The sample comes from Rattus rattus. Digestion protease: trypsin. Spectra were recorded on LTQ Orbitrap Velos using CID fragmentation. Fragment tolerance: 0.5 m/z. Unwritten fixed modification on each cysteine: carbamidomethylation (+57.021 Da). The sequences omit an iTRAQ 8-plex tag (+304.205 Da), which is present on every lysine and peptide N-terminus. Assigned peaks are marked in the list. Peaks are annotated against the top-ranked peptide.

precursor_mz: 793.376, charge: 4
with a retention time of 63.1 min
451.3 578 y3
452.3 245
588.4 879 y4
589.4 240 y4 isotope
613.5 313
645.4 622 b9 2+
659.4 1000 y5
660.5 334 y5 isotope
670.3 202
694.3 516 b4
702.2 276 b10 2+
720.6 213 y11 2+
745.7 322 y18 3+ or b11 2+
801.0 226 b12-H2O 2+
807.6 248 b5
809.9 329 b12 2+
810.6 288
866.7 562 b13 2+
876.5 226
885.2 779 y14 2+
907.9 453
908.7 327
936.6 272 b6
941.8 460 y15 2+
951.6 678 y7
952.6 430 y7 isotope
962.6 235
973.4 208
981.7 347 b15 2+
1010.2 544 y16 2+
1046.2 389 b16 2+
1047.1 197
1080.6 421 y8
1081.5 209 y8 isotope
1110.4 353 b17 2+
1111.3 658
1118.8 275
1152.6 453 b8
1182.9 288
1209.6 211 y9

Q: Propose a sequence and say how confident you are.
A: M[Oxidation]GNAIESEHLSELTEEEYEAHYIR
Estimated confidence: almost certain, 99%

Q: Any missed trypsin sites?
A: Zero.